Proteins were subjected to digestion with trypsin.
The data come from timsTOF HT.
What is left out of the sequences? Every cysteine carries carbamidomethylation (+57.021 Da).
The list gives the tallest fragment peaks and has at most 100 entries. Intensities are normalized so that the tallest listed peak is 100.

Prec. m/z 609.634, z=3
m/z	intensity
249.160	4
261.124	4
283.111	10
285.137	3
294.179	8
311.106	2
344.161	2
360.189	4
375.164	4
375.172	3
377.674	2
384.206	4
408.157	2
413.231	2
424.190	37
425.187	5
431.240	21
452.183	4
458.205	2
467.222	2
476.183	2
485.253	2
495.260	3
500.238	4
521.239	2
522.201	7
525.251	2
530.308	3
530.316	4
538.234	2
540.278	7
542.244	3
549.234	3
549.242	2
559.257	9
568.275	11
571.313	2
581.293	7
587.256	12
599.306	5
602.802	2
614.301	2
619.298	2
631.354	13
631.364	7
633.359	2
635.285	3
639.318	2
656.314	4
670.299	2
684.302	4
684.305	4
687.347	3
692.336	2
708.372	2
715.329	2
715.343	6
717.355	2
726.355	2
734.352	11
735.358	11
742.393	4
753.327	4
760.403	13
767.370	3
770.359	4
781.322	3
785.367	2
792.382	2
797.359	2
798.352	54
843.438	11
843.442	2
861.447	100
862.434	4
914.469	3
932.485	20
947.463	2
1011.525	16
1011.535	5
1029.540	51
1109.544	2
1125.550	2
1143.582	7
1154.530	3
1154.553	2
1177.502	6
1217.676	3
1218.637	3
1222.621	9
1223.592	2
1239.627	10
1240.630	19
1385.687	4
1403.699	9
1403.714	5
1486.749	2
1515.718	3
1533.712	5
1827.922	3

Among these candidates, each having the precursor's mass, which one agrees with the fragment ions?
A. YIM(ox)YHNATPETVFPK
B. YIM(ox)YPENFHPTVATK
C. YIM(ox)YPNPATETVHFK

C

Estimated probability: 99%
Fragment assignments:
m/z 249.160: a2
m/z 261.124: int(YP)
m/z 283.111: int(M(ox)Y-CO)
m/z 285.137: int(HF)
m/z 294.179: y2
m/z 311.106: int(M(ox)Y)
m/z 384.206: int(VHF)
m/z 408.157: int(M(ox)YP)
m/z 413.231: y3-H2O
m/z 424.190: b3
m/z 431.240: y3
m/z 485.253: int(TVHF)
m/z 500.238: int(PATET)
m/z 522.201: int(M(ox)YPN)
m/z 530.308: y4
m/z 559.257: a4
m/z 587.256: b4
m/z 599.306: int(PATETV)
m/z 631.354: y5
m/z 656.314: a5
m/z 684.305: b5
m/z 734.352: b6-CH4SO
m/z 742.393: y6-H2O
m/z 760.403: y6
m/z 767.370: b13(2+)
m/z 770.359: a6
m/z 781.322: b6-NH3
m/z 798.352: b6
m/z 843.438: y7-H2O
m/z 861.447: y7
m/z 914.469: y8-H2O
m/z 932.485: y8
m/z 1011.525: y9-H2O
m/z 1029.540: y9
m/z 1143.582: y10
m/z 1222.621: y11-H2O
m/z 1223.592: y11-NH3
m/z 1240.630: y11
m/z 1385.687: y12-H2O
m/z 1403.699: y12
m/z 1515.718: b13-H2O
m/z 1533.712: b13